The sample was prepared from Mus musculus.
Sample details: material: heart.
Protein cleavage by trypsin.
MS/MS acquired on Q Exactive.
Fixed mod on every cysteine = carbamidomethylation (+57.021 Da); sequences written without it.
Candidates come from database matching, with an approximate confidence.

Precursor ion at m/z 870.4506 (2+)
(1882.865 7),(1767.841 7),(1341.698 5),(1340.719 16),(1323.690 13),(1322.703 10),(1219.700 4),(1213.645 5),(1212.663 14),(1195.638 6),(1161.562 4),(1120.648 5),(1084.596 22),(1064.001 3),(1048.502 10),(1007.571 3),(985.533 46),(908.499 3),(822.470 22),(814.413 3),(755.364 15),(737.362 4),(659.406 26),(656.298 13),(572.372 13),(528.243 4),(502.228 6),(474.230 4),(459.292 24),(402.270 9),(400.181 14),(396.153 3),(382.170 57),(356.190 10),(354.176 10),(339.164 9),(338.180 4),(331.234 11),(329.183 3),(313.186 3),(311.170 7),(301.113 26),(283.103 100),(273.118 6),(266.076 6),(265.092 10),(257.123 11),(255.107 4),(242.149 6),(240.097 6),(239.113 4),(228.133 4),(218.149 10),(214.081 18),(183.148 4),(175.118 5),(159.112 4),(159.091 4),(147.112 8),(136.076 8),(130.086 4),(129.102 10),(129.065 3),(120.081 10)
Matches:
1. [+27.9949]-GQSVQQVYYSIGALAK, highly likely, 90%
Mods: formylation on the N-terminus; Molecular formula: C78H122N20O25; Calculated mass: 1738.8890 Da; Precursor mass error: -1.4 ppm; Cleavages seen: 14 of 15; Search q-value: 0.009; Protein's organism: Mus musculus; Observed mass: 1738.887 Da
Peak identities:
m/z 147.112: y(1)
m/z 218.149: y(2)
m/z 331.234: y(3)
m/z 402.270: y(4)
m/z 459.292: y(5)
m/z 572.372: y(6)
m/z 659.406: y(7)
m/z 822.470: y(8)
m/z 985.533: y(9)
m/z 1084.596: y(10)
m/z 1212.663: y(11)
m/z 1340.719: y(12)
m/z 214.081: b(2)
m/z 301.113: b(3)
m/z 400.181: b(4)
m/z 528.243: b(5)
m/z 656.298: b(6)
m/z 755.364: b(7)
m/z 129.102: y(1)-H2O
m/z 130.086: y(1)-NH3
m/z 1195.638: y(11)-NH3
m/z 1322.703: y(12)-H2O
m/z 1323.690: y(12)-NH3
m/z 283.103: b(3)-H2O
m/z 382.170: b(4)-H2O
m/z 737.362: b(7)-H2O
m/z 273.118: a(3)
m/z 129.065: internal GA
m/z 228.133: internal VQ
m/z 242.149: internal IGA
m/z 257.123: internal QQ
m/z 313.186: internal GALA
m/z 329.183: internal SIGA
m/z 356.190: internal VQQ
m/z 136.076: immonium Y